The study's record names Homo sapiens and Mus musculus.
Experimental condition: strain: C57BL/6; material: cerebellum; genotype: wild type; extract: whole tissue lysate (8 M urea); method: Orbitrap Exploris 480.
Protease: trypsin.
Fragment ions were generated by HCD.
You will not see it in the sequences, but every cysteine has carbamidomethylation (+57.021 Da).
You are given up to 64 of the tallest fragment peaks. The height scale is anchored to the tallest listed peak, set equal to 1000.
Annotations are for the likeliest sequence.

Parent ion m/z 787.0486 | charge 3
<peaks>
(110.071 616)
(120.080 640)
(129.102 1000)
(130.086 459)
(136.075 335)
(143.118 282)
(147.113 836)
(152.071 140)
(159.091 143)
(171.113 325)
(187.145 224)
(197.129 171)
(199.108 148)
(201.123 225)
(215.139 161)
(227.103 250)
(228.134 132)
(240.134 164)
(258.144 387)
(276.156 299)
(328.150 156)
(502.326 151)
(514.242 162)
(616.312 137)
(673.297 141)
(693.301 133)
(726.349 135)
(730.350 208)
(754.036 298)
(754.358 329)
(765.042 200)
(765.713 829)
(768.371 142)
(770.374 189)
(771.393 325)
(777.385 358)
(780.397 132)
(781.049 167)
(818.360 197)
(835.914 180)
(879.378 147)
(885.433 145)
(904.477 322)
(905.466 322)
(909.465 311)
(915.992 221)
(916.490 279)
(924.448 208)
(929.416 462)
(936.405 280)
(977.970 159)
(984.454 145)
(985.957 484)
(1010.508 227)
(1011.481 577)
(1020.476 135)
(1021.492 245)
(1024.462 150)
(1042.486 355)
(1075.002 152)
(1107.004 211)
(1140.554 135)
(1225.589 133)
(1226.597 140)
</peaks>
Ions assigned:
- 110.071: immonium H
- 120.080: immonium F
- 129.102: y1-H2O
- 130.086: y1-NH3
- 136.075: immonium Y
- 143.118: a2
- 147.113: y1
- 171.113: b2
- 258.144: y2-H2O
- 276.156: y2
- 502.326: y4
- 730.350: y17^3
- 765.713: precursor-CH4SO^3
- 771.393: y12^2
- 781.049: precursor-H2O^3
- 818.360: b7
- 835.914: y13^2
- 909.465: y14^2
- 929.416: b15^2
- 977.970: y15^2
- 985.957: b16^2
- 1021.492: y16^2
- 1042.486: b17^2
- 1107.004: b18^2
Sequence: VAM(+15.99)SHFEP(+15.99)SEYIRYDLLEK
How sure: fair